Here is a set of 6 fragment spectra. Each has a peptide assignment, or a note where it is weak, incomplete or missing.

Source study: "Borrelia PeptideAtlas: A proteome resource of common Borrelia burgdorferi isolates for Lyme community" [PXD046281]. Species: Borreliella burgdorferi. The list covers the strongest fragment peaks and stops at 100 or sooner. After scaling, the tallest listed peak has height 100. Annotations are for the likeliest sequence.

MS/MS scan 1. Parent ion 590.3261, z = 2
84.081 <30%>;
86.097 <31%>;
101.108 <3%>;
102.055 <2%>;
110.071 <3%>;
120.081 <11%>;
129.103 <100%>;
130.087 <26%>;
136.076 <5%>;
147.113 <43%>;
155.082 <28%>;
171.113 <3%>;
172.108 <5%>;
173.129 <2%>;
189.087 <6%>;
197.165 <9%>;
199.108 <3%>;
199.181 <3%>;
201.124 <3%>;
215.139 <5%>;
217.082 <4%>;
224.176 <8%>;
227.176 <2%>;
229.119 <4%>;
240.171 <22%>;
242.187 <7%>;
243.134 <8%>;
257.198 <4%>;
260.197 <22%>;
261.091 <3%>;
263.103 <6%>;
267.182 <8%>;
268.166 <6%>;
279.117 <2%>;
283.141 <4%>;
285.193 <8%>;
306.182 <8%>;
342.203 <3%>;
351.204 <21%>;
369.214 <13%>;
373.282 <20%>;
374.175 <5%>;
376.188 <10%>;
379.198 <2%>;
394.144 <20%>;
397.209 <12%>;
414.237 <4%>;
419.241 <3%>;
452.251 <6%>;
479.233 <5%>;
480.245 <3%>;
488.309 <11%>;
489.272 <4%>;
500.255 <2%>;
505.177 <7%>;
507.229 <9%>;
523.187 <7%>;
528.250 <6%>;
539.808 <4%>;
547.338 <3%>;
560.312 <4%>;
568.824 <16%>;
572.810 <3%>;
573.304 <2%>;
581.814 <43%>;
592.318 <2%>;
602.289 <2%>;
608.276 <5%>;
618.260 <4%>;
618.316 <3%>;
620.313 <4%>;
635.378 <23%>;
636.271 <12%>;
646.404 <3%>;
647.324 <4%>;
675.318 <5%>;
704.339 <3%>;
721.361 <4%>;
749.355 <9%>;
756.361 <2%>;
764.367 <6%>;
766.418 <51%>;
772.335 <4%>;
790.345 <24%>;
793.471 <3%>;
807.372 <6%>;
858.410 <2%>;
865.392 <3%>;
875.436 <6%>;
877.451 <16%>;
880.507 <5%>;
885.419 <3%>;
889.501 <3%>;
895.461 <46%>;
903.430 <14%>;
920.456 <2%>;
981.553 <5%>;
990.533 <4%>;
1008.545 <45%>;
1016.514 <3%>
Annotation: no assignments
Best candidate: no confident match

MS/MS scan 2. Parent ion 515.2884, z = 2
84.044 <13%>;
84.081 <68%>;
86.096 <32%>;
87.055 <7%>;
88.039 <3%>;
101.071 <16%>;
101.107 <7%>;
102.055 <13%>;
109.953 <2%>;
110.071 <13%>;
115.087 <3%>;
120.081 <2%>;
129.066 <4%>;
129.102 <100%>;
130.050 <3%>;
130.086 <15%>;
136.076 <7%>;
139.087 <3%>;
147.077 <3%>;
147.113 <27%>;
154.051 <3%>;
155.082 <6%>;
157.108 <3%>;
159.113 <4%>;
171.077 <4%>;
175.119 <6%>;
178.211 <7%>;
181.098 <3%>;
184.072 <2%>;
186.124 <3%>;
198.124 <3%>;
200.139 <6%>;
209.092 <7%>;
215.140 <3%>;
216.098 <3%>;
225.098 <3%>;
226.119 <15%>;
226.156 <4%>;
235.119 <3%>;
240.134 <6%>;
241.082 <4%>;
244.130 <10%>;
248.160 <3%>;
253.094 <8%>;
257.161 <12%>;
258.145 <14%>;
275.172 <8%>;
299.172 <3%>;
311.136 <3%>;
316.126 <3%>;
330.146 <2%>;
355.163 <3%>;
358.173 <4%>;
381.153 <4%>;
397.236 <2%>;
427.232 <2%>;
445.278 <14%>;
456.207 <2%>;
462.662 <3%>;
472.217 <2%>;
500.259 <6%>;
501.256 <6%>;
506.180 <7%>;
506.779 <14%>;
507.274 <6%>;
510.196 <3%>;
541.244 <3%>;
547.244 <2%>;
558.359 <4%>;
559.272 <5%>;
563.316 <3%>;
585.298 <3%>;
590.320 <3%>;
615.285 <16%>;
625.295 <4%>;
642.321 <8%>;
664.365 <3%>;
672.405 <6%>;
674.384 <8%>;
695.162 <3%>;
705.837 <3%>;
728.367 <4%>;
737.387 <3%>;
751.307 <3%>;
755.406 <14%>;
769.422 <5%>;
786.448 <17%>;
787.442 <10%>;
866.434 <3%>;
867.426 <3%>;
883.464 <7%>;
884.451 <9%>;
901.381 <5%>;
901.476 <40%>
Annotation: 84.044 (immonium Q-NH3) | 84.081 (immonium K-NH3) | 86.096 (immonium L/I) | 87.055 (immonium N) | 101.071 (immonium Q) | 101.107 (a1) | 129.102 (y1-H2O) | 130.086 (y1-NH3) | 147.113 (y1) | 226.119 (b2-H2O) | 244.130 (b2) | 257.161 (y2-H2O) | 258.145 (y2-NH3) | 275.172 (y2) | 299.172 (GIQ internal) | 358.173 (b3) | 445.278 (y4) | 472.217 (b4) | 506.779 (prec-NH3^2) | 507.274 (prec-NH3^2 M+1) | 558.359 (y5) | 585.298 (b5) | 625.295 (b6-NH3) | 642.321 (b6) | 672.405 (y6) | 755.406 (b7) | 769.422 (y7-NH3) | 786.448 (y7) | 787.442 (y7 M+1) | 866.434 (b8-NH3) | 883.464 (b8) | 884.451 (y8-NH3) | 901.476 (y8)
Best candidate: KN(deam)NNLGIQK, probability 95%
Theoretical neutral mass: 1028.5615 Da; Precursor mass error: +0.8 ppm

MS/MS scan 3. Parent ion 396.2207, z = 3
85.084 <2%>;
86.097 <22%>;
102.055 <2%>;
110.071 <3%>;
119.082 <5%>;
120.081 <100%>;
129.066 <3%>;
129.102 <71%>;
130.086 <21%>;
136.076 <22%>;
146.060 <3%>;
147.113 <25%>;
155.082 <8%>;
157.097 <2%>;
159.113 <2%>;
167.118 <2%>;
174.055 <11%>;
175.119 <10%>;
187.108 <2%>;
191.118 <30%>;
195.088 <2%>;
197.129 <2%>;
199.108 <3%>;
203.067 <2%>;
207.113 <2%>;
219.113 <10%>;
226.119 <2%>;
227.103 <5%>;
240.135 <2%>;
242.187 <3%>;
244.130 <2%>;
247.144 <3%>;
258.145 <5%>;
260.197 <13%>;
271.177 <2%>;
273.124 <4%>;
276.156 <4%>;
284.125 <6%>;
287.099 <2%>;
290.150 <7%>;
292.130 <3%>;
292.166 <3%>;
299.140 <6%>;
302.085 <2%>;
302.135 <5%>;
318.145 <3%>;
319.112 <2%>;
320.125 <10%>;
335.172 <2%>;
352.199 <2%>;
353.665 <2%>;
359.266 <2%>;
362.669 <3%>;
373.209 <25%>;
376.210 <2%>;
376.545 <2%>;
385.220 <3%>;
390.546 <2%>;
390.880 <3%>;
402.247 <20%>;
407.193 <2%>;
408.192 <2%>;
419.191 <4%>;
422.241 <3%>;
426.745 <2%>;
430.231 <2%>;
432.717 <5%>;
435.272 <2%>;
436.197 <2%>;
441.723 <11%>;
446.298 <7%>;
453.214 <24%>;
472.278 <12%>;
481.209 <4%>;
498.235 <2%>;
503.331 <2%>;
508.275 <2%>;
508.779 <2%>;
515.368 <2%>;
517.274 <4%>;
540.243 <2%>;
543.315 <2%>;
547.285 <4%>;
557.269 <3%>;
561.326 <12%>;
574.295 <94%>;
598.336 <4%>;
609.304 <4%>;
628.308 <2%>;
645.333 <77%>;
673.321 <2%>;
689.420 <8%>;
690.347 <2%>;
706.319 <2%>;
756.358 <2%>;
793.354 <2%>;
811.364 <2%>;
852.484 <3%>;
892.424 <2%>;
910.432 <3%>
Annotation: no assignments
Best candidate: unassigned

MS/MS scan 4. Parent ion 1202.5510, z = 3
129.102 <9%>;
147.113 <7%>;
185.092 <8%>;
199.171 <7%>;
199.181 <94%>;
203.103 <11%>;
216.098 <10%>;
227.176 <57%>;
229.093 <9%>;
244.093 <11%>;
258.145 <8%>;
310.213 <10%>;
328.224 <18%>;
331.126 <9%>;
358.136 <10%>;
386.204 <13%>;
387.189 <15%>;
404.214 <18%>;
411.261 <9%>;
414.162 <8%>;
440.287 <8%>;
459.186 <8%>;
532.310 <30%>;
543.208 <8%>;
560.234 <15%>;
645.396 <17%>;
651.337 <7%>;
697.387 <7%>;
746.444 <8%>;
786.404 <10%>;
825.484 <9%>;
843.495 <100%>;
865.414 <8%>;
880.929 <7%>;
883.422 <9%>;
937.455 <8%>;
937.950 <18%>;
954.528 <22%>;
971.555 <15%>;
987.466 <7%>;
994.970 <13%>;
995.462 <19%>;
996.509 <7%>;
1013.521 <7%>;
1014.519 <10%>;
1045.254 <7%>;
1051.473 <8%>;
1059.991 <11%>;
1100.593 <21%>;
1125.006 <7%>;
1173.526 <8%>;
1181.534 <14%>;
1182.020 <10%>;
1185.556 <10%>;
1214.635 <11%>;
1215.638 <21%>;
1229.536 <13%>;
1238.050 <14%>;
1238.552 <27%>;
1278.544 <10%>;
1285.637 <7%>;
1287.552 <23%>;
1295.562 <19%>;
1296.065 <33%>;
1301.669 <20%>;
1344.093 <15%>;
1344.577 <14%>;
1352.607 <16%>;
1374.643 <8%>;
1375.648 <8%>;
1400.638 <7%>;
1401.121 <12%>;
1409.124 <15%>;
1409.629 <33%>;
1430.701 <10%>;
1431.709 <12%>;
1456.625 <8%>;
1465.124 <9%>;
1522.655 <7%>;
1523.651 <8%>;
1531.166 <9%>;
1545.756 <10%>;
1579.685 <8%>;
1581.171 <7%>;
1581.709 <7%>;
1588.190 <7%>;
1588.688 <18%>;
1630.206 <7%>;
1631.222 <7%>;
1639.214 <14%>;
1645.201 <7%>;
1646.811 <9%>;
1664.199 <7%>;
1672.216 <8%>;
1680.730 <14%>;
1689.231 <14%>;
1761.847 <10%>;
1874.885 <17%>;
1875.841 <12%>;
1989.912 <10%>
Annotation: no assignments
Best candidate: unassigned

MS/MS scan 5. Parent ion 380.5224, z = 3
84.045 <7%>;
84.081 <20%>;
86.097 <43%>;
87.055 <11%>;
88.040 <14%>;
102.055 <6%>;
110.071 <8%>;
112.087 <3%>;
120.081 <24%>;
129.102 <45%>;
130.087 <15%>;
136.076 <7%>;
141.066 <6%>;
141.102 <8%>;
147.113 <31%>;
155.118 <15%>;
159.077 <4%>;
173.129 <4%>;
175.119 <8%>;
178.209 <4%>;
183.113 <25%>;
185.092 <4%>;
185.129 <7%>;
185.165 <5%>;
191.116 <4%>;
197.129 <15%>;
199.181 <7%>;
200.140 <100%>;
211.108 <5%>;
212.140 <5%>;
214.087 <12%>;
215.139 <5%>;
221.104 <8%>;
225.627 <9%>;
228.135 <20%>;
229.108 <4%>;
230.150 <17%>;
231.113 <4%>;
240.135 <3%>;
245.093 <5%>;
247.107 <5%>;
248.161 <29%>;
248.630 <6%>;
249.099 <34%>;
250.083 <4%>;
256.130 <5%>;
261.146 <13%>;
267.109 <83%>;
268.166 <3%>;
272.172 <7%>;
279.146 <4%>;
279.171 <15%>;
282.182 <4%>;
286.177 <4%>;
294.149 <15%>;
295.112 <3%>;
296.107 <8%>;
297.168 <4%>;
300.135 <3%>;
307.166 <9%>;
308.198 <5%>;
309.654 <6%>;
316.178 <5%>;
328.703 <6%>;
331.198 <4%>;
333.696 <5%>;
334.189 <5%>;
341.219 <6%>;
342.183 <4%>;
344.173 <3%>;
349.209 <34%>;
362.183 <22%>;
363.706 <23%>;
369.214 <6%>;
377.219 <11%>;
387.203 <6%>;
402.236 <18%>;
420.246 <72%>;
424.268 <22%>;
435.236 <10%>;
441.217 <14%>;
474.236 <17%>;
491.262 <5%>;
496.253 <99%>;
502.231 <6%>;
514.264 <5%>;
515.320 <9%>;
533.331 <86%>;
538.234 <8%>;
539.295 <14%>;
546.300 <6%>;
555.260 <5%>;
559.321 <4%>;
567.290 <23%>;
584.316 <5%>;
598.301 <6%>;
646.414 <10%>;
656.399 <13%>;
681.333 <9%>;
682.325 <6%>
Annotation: no assignments
Best candidate: no peptide assigned

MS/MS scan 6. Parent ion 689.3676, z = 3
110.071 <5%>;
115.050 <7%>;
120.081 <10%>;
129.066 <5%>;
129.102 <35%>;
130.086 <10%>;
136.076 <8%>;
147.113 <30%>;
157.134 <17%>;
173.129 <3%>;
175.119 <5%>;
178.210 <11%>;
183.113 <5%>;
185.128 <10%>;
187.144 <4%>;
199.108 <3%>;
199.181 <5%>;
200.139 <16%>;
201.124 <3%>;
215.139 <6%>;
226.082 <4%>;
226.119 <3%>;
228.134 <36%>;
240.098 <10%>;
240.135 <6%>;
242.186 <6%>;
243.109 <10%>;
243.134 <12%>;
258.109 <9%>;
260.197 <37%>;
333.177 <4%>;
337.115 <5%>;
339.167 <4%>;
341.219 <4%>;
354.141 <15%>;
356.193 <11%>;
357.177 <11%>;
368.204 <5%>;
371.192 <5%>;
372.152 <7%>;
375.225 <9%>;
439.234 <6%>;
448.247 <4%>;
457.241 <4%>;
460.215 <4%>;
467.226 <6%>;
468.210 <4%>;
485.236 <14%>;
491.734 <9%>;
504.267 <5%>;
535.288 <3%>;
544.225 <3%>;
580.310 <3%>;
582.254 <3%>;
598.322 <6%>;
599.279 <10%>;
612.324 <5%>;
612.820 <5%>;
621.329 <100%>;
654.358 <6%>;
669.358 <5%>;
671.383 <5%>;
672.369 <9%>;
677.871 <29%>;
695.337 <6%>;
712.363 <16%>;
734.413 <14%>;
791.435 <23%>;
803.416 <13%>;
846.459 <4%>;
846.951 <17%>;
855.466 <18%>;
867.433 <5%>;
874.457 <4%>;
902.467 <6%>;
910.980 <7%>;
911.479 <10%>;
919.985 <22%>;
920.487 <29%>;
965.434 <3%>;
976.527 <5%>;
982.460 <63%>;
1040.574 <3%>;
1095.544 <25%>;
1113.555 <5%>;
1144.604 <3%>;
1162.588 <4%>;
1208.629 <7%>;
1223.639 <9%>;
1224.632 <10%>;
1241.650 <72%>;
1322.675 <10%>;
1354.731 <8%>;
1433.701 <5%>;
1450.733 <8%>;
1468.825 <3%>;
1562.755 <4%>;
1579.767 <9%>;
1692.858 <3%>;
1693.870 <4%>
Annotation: 129.102 (y1-H2O) | 130.086 (y1-NH3) | 147.113 (y1) | 199.108 (PT internal) | 200.139 (NL-CO internal) | 215.139 (IE-CO internal) | 228.134 (NL internal) | 242.186 (y2-H2O) | 243.134 (IE internal) | 260.197 (y2) | 341.219 (NLI internal) | 357.177 (Q(deam)NL internal) | 368.204 (PNR internal) | 371.192 (APTT internal) | 375.225 (y3) | 504.267 (y4) | 544.225 (PTTED internal) | 582.254 (b5-NH3) | 599.279 (b5) | 612.324 (y11-H2O^2) | 612.820 (y11-NH3^2) | 621.329 (y11^2) | 669.358 (y12-NH3^2) | 677.871 (y12^2) | 695.337 (b6-NH3) | 712.363 (b6) | 734.413 (y13^2) | 791.435 (y14^2) | 803.416 (y7) | 846.951 (y15-H2O^2) | 874.457 (y8) | 911.479 (y16-H2O^2) | 920.487 (y16^2) | 1144.604 (y10) | 1223.639 (y11-H2O) | 1224.632 (y11-NH3) | 1241.650 (y11) | 1354.731 (y12) | 1693.870 (y15-NH3)
Best candidate: (ac)-AIEQ(deam)NLIPNRAPTTEDLK, probability 70% / (ac)-AIEQNLIPNRAPTTEDLK at M+1, probability 20%
A deamidated peptide is hard to tell from a heavier isotope of the unmodified one.